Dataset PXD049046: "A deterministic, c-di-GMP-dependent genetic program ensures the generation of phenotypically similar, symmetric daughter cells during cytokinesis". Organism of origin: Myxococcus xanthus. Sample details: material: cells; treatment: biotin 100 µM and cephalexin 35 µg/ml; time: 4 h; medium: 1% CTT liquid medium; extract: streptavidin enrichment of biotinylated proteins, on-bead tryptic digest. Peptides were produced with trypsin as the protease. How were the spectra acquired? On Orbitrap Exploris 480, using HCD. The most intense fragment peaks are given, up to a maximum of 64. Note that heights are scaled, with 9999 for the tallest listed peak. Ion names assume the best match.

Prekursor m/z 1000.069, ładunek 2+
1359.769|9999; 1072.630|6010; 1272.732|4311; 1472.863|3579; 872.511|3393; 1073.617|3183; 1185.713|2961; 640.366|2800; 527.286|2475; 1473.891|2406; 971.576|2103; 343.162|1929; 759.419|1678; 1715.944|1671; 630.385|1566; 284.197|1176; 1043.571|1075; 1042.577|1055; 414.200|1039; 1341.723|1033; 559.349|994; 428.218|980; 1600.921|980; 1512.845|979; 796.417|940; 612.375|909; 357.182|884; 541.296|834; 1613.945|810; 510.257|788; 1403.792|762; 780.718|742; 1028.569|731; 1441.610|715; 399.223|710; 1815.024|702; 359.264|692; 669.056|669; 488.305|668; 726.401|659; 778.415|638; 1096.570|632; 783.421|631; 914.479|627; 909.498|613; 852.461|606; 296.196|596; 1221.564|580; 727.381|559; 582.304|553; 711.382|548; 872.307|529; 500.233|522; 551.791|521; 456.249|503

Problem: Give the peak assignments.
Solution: 284.197 (b3+), 343.162 (internal VDQ), 359.264 (y3+), 399.223 (b4+), 456.249 (internal IVDQ), 488.305 (y4+), 510.257 (b5-NH3+), 527.286 (b5+), 559.349 (y5+), 612.375 (y6-H2O+), 630.385 (y6+), 640.366 (b6+), 759.419 (y7+), 796.417 (b8-H2O+), 872.511 (y8+), 909.498 (b9-H2O+), 971.576 (y9+), 1028.569 (b10+), 1072.630 (y10+), 1185.713 (y11+), 1272.732 (y12+), 1359.769 (y13+), 1472.863 (y14+), 1600.921 (y15+), 1715.944 (y16+), 1815.024 (y17+)

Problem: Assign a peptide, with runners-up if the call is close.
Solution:
  AIVDQLSSLTVLEAAELVK	99%

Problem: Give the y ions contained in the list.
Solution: y3, y4, y5, y6, y7, y8, y9, y10, y11, y12, y13, y14, y15, y16 and y17.

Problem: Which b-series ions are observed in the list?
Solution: b3, b4, b5, b6 and b10.

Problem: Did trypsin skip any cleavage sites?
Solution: It has none.